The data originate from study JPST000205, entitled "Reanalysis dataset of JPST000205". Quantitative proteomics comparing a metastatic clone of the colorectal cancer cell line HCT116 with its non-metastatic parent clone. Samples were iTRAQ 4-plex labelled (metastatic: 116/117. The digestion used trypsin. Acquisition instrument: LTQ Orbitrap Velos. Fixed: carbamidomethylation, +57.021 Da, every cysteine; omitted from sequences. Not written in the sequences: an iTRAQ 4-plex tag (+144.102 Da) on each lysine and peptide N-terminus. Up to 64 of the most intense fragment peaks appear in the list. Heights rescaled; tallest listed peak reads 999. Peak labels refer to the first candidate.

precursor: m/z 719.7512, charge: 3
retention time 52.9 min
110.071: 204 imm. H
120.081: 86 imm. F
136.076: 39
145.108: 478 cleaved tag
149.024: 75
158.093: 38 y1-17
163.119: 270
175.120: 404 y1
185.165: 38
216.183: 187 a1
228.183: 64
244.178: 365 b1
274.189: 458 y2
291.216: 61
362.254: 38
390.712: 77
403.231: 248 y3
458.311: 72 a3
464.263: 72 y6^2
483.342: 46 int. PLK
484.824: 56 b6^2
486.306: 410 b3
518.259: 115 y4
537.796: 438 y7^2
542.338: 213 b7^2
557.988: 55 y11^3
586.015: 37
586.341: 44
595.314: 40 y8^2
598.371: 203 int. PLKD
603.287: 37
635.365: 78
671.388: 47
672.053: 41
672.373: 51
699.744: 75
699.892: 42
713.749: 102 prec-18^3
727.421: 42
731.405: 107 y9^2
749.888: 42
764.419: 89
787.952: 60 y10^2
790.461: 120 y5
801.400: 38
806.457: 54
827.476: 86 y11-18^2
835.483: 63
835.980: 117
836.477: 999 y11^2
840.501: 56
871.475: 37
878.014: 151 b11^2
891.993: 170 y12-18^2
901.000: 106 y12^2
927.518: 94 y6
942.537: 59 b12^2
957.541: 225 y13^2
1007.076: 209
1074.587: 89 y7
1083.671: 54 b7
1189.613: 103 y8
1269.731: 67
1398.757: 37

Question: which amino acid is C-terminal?
Arginine (R)

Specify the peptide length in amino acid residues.
14 residues long.

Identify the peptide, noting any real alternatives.
- VIEPLKDFHKDEVR: 99%